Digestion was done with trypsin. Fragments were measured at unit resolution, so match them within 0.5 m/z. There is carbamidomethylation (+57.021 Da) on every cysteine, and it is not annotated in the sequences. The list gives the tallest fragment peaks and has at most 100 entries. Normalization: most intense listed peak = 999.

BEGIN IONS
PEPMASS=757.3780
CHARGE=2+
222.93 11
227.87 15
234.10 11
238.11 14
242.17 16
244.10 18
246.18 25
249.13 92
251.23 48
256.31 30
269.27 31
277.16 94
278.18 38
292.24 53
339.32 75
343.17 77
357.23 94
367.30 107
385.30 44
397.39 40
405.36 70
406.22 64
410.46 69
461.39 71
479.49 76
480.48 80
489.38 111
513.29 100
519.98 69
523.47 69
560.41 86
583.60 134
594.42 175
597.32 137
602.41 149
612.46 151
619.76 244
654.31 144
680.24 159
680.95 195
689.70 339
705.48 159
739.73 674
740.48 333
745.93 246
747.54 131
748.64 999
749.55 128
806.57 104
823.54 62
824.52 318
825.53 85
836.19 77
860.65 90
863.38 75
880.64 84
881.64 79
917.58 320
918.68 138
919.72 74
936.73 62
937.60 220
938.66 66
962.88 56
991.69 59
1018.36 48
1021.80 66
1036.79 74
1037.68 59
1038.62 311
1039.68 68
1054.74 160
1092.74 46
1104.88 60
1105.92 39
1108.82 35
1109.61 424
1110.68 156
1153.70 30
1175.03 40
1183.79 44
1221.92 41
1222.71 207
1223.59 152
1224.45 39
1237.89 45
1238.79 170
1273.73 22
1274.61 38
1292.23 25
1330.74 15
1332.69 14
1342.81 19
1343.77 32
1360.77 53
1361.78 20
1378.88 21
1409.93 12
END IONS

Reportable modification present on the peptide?
Yes, modified as follows: a heavy SILAC label on K13.

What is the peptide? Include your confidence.
SNEEHGLINDIHK(+8.01) - very high

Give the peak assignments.
| m/z | ion |
|---|---|
| 292.24 | y2 |
| 405.36 | y3 |
| 583.60 | y10-18(2+) |
| 597.32 | b5 |
| 654.31 | b6 |
| 747.54 | y6 |
| 748.64 | prec-18(2+) |
| 860.65 | y7 |
| 880.64 | b8 |
| 917.58 | y8 |
| 918.68 | y8 iso1 |
| 1054.74 | y9 |
| 1109.61 | b10 |
| 1110.68 | b10 iso1 |
| 1183.79 | y10 |
| 1222.71 | b11 |
| 1223.59 | b11 iso1 |

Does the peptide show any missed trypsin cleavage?
None were missed.

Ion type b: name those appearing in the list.
b5, b6, b8, b10 and b11.

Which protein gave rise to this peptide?
DNA topoisomerase 4 subunit A (parC, P0C1U9), residues 763 to 775; the same sequence is also encoded elsewhere (other genes: 4).

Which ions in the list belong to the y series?
y2, y3, y6, y7, y8, y9 and y10.